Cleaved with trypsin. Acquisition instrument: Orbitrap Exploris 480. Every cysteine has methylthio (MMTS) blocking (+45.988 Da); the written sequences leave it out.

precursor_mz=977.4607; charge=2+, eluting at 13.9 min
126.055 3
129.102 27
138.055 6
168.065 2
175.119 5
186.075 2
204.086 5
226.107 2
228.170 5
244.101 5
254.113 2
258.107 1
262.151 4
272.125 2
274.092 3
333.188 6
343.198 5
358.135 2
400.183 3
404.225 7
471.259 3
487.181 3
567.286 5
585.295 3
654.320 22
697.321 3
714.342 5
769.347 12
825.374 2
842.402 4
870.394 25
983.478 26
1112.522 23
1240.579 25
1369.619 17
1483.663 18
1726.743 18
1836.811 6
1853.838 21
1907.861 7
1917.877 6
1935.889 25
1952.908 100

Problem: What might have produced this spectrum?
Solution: VKDQNEQELTDSYAASR
Match probability: 99%

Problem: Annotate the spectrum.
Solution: 175.119 y1, 262.151 y2, 333.188 y3, 404.225 y4, 567.286 y5, 654.320 y6, 769.347 y7, 870.394 y8, 983.478 y9, 1112.522 y10, 1240.579 y11, 1369.619 y12, 1483.663 y13, 1726.743 y15, 228.170 b2, 343.198 b3, 471.259 b4, 585.295 b5, 714.342 b6, 842.402 b7, 697.321 b6-17, 825.374 b7-17, 258.107 int EQ, 358.135 int DQN, 487.181 int DQNE

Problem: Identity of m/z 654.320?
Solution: The ion y6 accounts for m/z 654.320: the last 6 residues (SYAASR), charge 1+.

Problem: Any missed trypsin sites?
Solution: Missed after K2; count 1.

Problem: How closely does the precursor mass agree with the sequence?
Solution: The computed m/z is 977.4611; the error is therefore -0.4 ppm.